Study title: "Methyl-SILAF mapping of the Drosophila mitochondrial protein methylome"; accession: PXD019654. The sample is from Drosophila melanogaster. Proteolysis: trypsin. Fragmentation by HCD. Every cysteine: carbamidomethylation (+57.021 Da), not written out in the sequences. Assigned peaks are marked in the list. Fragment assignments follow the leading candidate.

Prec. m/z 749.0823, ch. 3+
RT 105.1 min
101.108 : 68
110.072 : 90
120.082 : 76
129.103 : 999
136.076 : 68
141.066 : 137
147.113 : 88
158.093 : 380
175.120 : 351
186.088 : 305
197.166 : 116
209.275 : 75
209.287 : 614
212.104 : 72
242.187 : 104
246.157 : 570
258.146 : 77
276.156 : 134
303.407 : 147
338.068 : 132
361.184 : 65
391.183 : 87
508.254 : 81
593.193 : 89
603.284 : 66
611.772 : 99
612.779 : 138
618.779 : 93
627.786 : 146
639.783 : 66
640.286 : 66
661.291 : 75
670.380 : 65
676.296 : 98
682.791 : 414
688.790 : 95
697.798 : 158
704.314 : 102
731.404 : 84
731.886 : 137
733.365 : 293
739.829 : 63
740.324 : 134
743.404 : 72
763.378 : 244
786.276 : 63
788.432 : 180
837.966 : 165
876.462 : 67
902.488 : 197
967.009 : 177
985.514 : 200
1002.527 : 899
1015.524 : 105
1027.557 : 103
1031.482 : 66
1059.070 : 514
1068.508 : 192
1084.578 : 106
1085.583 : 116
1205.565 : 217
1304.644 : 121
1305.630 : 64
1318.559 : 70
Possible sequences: no reliable match